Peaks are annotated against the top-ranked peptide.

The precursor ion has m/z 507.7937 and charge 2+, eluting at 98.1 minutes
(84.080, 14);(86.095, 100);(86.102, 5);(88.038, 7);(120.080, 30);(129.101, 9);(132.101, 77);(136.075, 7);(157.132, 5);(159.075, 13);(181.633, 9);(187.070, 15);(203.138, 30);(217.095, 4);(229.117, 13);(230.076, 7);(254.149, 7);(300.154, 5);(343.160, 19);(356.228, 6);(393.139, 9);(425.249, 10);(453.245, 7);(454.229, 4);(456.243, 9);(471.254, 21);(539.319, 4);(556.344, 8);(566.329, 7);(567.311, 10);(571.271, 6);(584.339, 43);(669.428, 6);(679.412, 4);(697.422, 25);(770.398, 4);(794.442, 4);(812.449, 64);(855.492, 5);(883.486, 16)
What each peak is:
m/z 84.080: immonium K-NH3
m/z 86.095: immonium L/I
m/z 88.038: immonium D
m/z 132.101: y(1)+
m/z 159.075: int. DA-CO
m/z 187.070: int. DA
m/z 203.138: y(2)+
m/z 229.117: int. DL
m/z 230.076: int. ND
m/z 300.154: y(3)-H2O+
m/z 343.160: int. LND
m/z 356.228: b(3)+
m/z 453.245: b(4)-H2O+
m/z 454.229: b(4)-NH3+
m/z 456.243: int. LNDL
m/z 471.254: b(4)+
m/z 556.344: a(5)+
m/z 566.329: b(5)-H2O+
m/z 567.311: b(5)-NH3+
m/z 584.339: b(5)+
m/z 669.428: a(6)+
m/z 679.412: b(6)-H2O+
m/z 697.422: b(6)+
m/z 794.442: b(7)-H2O+
m/z 812.449: b(7)+
m/z 855.492: a(8)+
m/z 883.486: b(8)+
Suggested sequence: KLNDLLDAL
Certainty: confident
PTMs: none | Explained intensity: 83% | Backbone bonds with an ion: 6 of 8 | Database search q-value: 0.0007 | Peptide ends: one end was not made by the enzyme

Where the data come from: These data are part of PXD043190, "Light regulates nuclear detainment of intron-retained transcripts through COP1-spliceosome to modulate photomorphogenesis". Sample species: Arabidopsis thaliana. Sample conditions: genotype: DCS2 overexpression (YFP tag); treatment: immunoprecipitation bait DCS2 (YFP tag). Digest: trypsin. Fragmentation by HCD; spectra measured on Orbitrap Fusion.